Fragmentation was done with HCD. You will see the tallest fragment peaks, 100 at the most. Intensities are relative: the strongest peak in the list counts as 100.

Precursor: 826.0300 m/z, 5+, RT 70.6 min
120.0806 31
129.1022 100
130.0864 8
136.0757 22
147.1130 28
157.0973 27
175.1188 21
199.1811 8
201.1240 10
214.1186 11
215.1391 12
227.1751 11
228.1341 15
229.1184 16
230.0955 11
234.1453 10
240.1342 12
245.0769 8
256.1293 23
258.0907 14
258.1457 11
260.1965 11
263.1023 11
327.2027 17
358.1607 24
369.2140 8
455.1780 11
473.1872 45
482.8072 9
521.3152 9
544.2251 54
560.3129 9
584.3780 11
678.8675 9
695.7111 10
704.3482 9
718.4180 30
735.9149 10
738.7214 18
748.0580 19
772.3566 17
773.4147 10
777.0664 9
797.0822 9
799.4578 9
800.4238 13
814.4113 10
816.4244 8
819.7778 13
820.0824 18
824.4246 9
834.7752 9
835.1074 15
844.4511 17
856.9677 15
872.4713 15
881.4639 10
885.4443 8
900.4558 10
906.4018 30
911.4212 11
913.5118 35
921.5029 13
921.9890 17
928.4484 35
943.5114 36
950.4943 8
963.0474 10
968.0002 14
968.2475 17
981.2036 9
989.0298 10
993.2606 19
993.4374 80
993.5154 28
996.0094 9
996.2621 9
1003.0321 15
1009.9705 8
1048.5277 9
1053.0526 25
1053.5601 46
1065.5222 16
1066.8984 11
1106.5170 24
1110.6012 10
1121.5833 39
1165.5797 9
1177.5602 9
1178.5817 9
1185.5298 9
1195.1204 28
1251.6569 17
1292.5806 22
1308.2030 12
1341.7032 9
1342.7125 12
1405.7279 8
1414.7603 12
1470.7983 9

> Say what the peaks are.
imm. F (120.0806); a1 (129.1022); y1-NH3 (130.0864); imm. Y (136.0757); y1 (147.1130); b1 (157.0973); int(GGV) (214.1186); int(IGG) (228.1341); b2-H2O (240.1342); b2 (258.1457); y2 (260.1965); int(IGGV) (327.2027); y9^2 (521.3152); y5 (584.3780); y13^2 (735.9149); y19^3 (748.0580); y20^3 (797.0822); b7 (814.4113); y21^3 (834.7752); y21^3 M+1 (835.1074); y22^3 (872.4713); y15^2 (881.4639); a8 (900.4558); b8-NH3 (911.4212); b8 (928.4484); y25^3 (943.5114); y26^3 (981.2036); y18^2 (1053.0526); y18^2 M+1 (1053.5601); y28^3 (1066.8984); y19^2 (1121.5833); b10 (1185.5298); y20^2 (1195.1204); y21^2 (1251.6569); y22^2 (1308.2030); y12 (1342.7125); y25^2 (1414.7603); y13 (1470.7983)

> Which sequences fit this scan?
[+43.0058]-LTADDRVNPC[+57.0215]IGGVILFHETLYQKADDGRPFPQVIK 99%

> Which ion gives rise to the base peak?
The peak at m/z 129.1022 belongs to a1, i.e. the first residue (L), charge 1+, minus CO.